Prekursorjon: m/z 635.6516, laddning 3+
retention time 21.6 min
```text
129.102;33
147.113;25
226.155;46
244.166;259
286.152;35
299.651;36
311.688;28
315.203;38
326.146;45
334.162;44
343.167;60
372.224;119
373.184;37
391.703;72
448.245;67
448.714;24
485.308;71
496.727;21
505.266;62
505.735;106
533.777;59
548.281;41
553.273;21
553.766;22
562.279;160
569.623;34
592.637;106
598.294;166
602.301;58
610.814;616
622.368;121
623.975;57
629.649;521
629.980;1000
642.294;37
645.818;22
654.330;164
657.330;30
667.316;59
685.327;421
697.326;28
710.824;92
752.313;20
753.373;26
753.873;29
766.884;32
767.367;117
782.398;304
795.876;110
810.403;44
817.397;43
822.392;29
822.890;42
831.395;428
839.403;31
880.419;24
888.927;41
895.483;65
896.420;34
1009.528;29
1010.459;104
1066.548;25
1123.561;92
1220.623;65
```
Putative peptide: ERSPQSPGGNIC(cam)HLGAPK
Match probability: 0.99
Modifications: carbamidomethylation on C12
Formula: C79H129N27O26S
Calculated monoisotopic mass: 1903.9323 Da
Precursor error: +0.4 ppm
Explained intensity: 94%
Measured neutral mass: 1903.933 Da
Peak assignments:
629.98 p-17^3+
610.81 y12^2+
629.65 p-18^3+
831.40 b16^2+
685.33 b6
782.40 y7
244.17 y2
598.29 b5
654.33 y13^2+
562.28 b11^2+
622.37 y6
372.22 y4
767.37 b14^2+
795.88 b15^2+
505.74 b10^2+
592.64 y17^3+
1010.46 b10
710.82 b13^2+
391.70 y7^2+
485.31 y5
448.25 y8^2+
1220.62 y12
895.48 y8
505.27 y9^2+
343.17 b6^2+
667.32 b6-18
533.78 y10^2+
602.30 y12-17^2+
226.16 y2-18
326.15 internal PGGN
810.40 y16^2+
334.16 b6-18^2+
822.89 b16-18^2+ M+1
315.20 y3
642.29 b12^2+
373.18 b3
299.65 b5^2+
286.15 b2
896.42 b9
129.10 y1-18
766.88 y15^2+
839.40 b8
657.33 a6
1009.53 y9
822.39 b16-18^2+
311.69 y6^2+
147.11 y1
1066.55 y10
448.71 b9^2+
645.82 y13-17^2+
553.77 b11-17^2+
553.27 b11-18^2+
496.73 b10-18^2+

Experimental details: Recorded for this sample: run type: standard. Peptides were fragmented with HCD. Origin: chemical peptide synthesis.